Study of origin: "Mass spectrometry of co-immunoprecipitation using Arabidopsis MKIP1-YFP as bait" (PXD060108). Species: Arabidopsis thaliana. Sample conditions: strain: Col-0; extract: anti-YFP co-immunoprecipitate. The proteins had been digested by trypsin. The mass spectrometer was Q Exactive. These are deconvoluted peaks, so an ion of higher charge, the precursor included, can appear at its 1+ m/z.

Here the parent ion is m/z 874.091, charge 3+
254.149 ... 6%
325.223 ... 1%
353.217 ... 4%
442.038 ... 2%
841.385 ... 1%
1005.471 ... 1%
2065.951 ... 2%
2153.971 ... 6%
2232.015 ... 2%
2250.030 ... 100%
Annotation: 254.149 b3-H2O | 353.217 b4-H2O | 841.385 y21^2 | 2065.951 y27 | 2232.015 y29-H2O | 2250.030 y29
Best hit: LASVPSGGGGGVAVASATSGGGGGGGAPAAESK, carrying a sodium ion in place of a proton (+21.982 Da) at an undetermined site (40%)
Precursor neutral mass: 2619.251 Da